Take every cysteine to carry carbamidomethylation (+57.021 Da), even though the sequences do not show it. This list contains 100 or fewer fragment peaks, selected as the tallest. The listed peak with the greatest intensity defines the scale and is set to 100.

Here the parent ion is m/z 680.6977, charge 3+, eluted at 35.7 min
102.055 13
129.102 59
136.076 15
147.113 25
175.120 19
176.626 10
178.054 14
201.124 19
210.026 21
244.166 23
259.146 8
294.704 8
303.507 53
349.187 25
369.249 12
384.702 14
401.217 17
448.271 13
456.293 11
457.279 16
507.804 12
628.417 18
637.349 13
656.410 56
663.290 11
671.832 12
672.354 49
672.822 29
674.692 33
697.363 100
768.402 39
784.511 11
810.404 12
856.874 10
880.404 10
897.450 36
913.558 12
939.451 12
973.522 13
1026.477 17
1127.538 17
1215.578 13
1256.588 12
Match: RVSLSIKETEEAPAQPER
Est. probability: 99%
PTMs: none
Theoretical neutral mass: 2039.0647 Da
Share of listed intensity explained: 60%
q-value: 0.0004
From protein: 30S ribosomal protein S1 (rpsA, A0ABT6THN4)
Position in protein: 360-377
Order not shown by the fragments: R1-L4, S5-I6, P13-Q15, P16-E17
Peak labels:
ion	m/z
immonium E	102.055
y1	175.120
SL internal	201.124
y6++	349.187
y7++	384.702
y3	401.217
b8-H2O++	448.271
b4	456.293
b8++	457.279
b9++	507.804
a6	628.417
b6	656.410
b12++	672.354
prec-H2O+++	674.692
y6	697.363
y7	768.402
b7	784.511
y8-NH3	880.404
y8	897.450
b8	913.558
y9	1026.477
y10	1127.538
y11	1256.588

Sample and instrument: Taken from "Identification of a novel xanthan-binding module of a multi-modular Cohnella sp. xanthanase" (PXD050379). The origin of the sample is Cohnella sp. Digestion: trypsin. How were the spectra acquired? On Q Exactive HF, using HCD.